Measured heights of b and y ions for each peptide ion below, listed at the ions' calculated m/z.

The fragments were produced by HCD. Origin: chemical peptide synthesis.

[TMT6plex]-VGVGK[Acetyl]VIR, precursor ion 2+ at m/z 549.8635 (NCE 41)
175.119;81% y1|288.203;8% y2|329.239;26% b1|356.731;11% b5^2+|386.260;19% b2|
387.271;6% y3|406.266;2% b6^2+|485.328;19% b3|542.350;23% b4|557.377;3% y4|
614.398;20% y5|712.456;100% b5|713.467;10% y6|770.488;85% y7|811.524;42% b6

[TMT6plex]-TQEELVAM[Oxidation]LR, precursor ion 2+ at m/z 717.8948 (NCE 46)
175.119;67% y1|288.203;21% y2|331.218;28% b1|459.276;22% b2|588.319;41% b3|
717.362;100% b4|830.446;49% b5|929.514;15% b6|1000.551;6% b7

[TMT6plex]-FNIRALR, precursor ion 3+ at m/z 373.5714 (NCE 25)
175.119;65% y1|180.124;5% y3^2+|258.174;5% y4^2+|288.203;17% y2|314.716;15% y5^2+|
359.240;100% y3|371.738;10% y6^2+|377.239;29% b1|380.737;38% b4^2+|416.256;28% b5^2+|
472.798;50% b6^2+|491.282;89% b2|604.366;17% b3

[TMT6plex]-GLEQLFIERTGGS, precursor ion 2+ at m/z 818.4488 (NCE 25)
287.192;21% b1|321.140;21% y4|400.276;42% b2|477.242;100% y5|529.318;88% b3|
606.284;21% y6|657.377;36% b4|658.382;97% b9^2+|708.906;48% b10^2+|719.368;33% y7|
737.417;27% b11^2+|770.461;61% b5|866.437;45% y8|979.521;18% y9|1030.613;30% b7|
1107.579;30% y10|1159.656;42% b8|1236.622;12% y11

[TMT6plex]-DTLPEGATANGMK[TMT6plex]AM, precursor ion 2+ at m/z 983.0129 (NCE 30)
345.197;35% b1|446.245;55% b2|559.329;100% b3|578.353;15% y3|703.852;10% y12^2+|
709.394;5% y4|766.415;15% y5|785.424;20% b5|842.446;5% b6|872.969;30% b13^2+|
880.458;15% y6|908.487;25% b14^2+|913.483;10% b7|951.495;30% y7|1014.531;5% b8|
1052.543;10% y8|1180.602;20% y10|1406.697;60% y12|1519.781;5% y13

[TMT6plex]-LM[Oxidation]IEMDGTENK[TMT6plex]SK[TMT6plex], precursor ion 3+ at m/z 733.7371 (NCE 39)
343.254;70% b1|376.276;32% y1|410.786;10% y3^2+|463.308;31% y2|467.808;28% y4^2+|
490.290;13% b2|532.329;11% y5^2+|582.853;6% y6^2+|603.374;6% b3|611.364;100% y7^2+|
668.877;7% y8^2+|732.416;7% b4|734.398;58% y9^2+|798.919;10% y10^2+|820.566;6% y3|
855.461;8% y11^2+|912.468;3% b12^2+|934.609;6% y4|978.484;6% b6|1336.747;3% y8|
1467.788;3% y9|1823.928;1% b12

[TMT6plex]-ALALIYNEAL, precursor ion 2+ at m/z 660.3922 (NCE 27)
132.102;5% y1|203.139;10% y2|332.182;2% y3|414.291;2% b2|446.225;1% y4|
485.328;5% b3|598.413;32% b4|609.288;2% y5|711.497;100% b5|874.560;40% b6|
988.603;11% b7|1117.646;9% b8

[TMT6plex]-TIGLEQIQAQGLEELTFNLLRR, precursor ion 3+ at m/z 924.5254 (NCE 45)
175.119;43% y1|331.218;41% b1|336.219;2% y5^2+|409.753;1% y6^2+|444.302;28% b2|
460.277;2% y7^2+|501.323;76% b3|516.819;4% y8^2+|557.388;2% y4|581.341;3% y9^2+|
614.407;84% b4|671.431;2% y5|702.404;1% y11^2+|730.915;2% y12^2+|743.450;93% b5|
818.500;3% y6|871.509;100% b6|894.492;1% y15^2+|919.547;2% y7|984.593;21% b7|
1032.631;3% y8|1112.651;9% b8|1161.674;1% y9|1183.688;5% b9|1290.716;2% y10|
1368.768;1% b11|1460.822;2% y12

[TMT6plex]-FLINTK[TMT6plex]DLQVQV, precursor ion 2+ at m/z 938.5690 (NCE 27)
246.145;7% y2|377.239;20% b1|490.323;20% b2|588.381;7% b6^2+|603.407;13% b3|
645.895;60% b7^2+|702.437;13% b8^2+|766.466;73% b9^2+|816.000;100% b10^2+|880.030;80% b11^2+|
1273.731;13% y9

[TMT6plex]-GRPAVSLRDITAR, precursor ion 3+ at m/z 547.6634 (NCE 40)
175.119;100% y1|222.150;5% b2^2+|246.156;13% y2|287.192;4% b1|347.204;5% y3|
366.212;1% y6^2+|399.245;5% b6^2+|443.293;8% b2|455.787;4% b7^2+|460.288;33% y4|
515.804;8% y9^2+|533.838;8% b8^2+|575.315;20% y5|591.351;14% b9^2+|599.849;20% y11^2+|
611.383;3% b4|647.893;4% b10^2+|698.417;9% b11^2+|733.936;30% b12^2+|910.567;4% b7